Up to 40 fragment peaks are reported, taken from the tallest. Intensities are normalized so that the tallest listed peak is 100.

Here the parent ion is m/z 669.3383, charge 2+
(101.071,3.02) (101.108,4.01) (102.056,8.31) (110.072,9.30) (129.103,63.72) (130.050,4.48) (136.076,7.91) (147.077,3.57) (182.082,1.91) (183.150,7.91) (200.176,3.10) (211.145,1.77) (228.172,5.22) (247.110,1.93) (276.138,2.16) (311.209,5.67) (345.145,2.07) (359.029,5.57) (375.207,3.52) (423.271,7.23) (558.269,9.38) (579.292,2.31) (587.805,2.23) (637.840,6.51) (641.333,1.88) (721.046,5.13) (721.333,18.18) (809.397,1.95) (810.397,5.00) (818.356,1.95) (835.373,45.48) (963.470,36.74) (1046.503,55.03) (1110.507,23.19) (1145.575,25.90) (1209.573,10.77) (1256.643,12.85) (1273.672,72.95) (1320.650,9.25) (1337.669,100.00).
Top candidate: KVM(ox)KNYGRYY, 99%
Molecular formula: C61H92N16O16S
Theoretical neutral mass: 1336.6598 Da
Precursor mass error: +1.7 ppm
Share of listed intensity explained: 60%
Bonds covered: 8 of 9
Organism: Homo sapiens
Fragment matches: a1 (101.108); immonium Y (136.076); y1 (182.082); a2 (200.176); b2-NH3 (211.145); b2 (228.172); b3-CH4SO (311.209); y2 (345.145); b3 (375.207); y4 (558.269); y5 (721.333); y6-NH3 (818.356); y6 (835.373); y7 (963.470); y8-CH4SO (1046.503); y8 (1110.507); y9-CH4SO (1145.575); y9 (1209.573); precursor (1337.669)

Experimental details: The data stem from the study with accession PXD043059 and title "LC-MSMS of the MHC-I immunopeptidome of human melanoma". This one is from Homo sapiens. The sample: extract: MHC class I immunoprecipitated peptides. The experiment did not involve protease digestion of the sample. Instrument: orbitrap.